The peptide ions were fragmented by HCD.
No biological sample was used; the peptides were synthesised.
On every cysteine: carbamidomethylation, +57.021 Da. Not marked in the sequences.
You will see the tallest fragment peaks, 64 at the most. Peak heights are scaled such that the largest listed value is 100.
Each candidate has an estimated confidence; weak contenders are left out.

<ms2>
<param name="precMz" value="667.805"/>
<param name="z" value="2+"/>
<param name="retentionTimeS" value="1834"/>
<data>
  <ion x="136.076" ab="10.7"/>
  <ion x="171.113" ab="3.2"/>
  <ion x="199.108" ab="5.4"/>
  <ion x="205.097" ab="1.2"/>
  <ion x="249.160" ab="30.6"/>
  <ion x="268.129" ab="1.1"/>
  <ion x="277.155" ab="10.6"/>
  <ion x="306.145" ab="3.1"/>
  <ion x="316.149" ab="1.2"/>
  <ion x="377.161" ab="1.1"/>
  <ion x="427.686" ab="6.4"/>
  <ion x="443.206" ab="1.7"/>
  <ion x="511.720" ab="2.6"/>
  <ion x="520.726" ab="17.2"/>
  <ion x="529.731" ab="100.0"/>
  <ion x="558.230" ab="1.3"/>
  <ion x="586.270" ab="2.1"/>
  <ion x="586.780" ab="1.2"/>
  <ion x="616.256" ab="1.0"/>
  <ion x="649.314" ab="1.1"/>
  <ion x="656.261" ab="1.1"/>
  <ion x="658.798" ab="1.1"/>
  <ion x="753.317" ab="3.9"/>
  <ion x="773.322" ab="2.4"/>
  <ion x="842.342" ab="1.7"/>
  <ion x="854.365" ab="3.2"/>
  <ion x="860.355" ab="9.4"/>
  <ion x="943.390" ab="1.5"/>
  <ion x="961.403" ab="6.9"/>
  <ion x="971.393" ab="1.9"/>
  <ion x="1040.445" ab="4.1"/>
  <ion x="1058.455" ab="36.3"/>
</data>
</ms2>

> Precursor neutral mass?
1333.595 Da, i.e. (m/z − 1.00728) × 2.

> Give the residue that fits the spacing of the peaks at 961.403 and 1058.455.
gap=97.052; residue=proline (P); residue mass=97.053

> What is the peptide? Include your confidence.
YLPTSSQDHTW
Match probability: 0.99

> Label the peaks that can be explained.
y9²⁺ at 529.731 | y9 at 1058.455 | a2 at 249.160 | y9-H2O²⁺ at 520.726 | imm. Y at 136.076 | b2 at 277.155 | y7 at 860.355 | y8 at 961.403 | int(PT) at 199.108 | y9-H2O at 1040.445 | int(PT-CO) at 171.113 | y2 at 306.145 | y6 at 773.322 | y10²⁺ at 586.270 | y7-H2O at 842.342 | y3 at 443.206 | y8-H2O at 943.390 | y4 at 558.230 | y1 at 205.097 | prec-H2O²⁺ at 658.798 | b6 at 649.314 | int(PTSSQD) at 616.256